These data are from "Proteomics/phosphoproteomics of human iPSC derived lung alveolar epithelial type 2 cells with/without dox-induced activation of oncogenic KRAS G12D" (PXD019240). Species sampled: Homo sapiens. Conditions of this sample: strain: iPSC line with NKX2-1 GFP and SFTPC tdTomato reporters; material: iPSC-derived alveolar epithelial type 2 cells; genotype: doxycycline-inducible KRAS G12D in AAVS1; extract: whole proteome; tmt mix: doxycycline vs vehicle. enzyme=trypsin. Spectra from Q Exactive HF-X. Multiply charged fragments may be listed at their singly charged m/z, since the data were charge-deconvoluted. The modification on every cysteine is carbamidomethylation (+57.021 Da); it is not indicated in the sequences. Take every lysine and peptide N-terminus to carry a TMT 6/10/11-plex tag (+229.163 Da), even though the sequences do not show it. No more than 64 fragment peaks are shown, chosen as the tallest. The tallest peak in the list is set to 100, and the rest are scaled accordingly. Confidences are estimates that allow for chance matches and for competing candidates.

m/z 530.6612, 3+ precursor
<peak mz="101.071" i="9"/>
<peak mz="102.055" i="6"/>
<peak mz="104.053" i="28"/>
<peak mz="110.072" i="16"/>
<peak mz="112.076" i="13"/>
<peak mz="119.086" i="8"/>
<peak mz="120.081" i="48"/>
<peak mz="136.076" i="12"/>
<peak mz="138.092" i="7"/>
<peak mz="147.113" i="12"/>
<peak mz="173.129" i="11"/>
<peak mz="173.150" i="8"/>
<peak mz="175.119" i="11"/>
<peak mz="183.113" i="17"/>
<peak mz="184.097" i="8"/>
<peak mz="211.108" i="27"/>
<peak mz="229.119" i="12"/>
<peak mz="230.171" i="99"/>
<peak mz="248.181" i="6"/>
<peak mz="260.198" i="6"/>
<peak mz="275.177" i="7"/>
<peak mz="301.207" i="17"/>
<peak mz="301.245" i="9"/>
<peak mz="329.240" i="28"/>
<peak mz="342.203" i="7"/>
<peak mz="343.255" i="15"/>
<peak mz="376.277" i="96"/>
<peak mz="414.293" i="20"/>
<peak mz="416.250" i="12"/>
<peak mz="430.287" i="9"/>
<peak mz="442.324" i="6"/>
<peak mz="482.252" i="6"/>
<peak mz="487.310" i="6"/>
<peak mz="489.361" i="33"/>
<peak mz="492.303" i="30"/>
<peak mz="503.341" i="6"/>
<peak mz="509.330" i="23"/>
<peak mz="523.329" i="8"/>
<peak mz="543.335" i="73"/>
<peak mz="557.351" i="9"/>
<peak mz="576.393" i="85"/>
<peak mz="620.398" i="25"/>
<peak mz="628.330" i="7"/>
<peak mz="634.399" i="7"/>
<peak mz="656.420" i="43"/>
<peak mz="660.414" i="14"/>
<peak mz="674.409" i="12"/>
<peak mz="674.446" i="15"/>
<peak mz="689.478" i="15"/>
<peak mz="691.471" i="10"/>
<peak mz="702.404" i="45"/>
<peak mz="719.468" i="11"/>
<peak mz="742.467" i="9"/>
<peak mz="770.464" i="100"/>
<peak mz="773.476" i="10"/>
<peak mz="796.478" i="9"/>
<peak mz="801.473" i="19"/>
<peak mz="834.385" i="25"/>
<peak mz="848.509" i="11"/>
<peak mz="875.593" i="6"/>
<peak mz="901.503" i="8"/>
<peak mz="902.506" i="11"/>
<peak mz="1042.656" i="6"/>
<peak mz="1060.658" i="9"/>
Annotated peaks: 376.277 (y1) | 489.361 (y2) | 576.393 (y3) | 689.478 (y4) | 301.207 (b1) | 414.293 (b2) | 543.335 (b3) | 656.420 (b4) | 770.464 (b5) | 901.503 (b6) | 742.467 (a5) | 102.055 (immonium E) | 104.053 (immonium M) | 230.171 (intact tag)
Peptide: ALELNMLSLK
Confidence: 99%
PTMs: only the fixed ones
Molecular formula: C66[13C]8H130N14[15N]2O19S
Calculated monoisotopic mass: 1588.9628 Da
Precursor error: -0.6 ppm
Share of listed intensity explained: 49%
Bond coverage: 9 of 9
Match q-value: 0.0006